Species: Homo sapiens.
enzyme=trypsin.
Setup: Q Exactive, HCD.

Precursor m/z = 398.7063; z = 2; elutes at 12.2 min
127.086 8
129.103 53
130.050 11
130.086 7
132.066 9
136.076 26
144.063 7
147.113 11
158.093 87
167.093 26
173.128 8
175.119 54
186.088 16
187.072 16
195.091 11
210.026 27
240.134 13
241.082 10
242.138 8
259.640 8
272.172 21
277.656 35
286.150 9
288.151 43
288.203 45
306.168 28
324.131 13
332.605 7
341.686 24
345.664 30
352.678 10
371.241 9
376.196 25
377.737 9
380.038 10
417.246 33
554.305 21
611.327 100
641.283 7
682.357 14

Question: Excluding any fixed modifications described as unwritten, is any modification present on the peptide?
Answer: Yes, the following: carbamidomethylation on the N-terminus.

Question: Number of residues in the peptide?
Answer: It contains 7 residues.

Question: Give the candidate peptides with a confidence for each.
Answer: (cam)-GAGHEIR
Match confidence: 90%

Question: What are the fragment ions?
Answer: 158.093 = a2, 175.119 = y1, 186.088 = b2, 277.656 = y4(2+), 288.203 = y2, 306.168 = y5(2+), 324.131 = GHE internal, 341.686 = y6(2+), 417.246 = y3, 554.305 = y4, 611.327 = y5